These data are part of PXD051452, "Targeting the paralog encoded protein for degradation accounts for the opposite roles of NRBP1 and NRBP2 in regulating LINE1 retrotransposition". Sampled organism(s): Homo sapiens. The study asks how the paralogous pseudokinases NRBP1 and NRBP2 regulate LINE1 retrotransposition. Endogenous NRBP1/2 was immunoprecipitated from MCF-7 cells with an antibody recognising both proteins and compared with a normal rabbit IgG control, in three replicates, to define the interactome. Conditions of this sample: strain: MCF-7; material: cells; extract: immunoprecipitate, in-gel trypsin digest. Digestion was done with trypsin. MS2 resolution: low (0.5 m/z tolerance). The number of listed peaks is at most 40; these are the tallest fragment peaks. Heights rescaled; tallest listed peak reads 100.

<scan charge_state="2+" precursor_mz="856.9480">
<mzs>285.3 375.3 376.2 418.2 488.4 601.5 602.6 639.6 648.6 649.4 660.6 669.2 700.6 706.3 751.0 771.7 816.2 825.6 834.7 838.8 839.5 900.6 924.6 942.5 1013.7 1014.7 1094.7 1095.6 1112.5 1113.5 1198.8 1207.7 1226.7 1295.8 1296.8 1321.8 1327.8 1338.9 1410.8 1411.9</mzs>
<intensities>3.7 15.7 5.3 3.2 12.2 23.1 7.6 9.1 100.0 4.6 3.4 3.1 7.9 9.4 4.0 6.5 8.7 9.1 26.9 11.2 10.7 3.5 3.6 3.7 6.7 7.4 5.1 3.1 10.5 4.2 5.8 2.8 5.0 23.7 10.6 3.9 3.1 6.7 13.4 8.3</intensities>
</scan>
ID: [+42.0106]-LM[+15.9949]DPPSNEAVLLSIR (0.80); or none of these (0.20)
Observed mass: 1711.881 Da
Annotation:
  285.3 b2-H2O
  375.3 y3
  376.2 y3+i
  418.2 b3
  488.4 y4
  601.5 y5
  602.6 y5+i
  639.6 y12-H2O²⁺
  648.6 y12²⁺
  700.6 y6
  706.3 y13²⁺
  771.7 y7
  900.6 y8
  924.6 b8-H2O
  942.5 b8
  1014.7 y9
  1112.5 b10
  1113.5 b10+i
  1198.8 y11
  1207.7 b11-H2O
  1295.8 y12
  1296.8 y12+i
  1321.8 b12-NH3
  1338.9 b12
  1410.8 y13
  1411.9 y13+i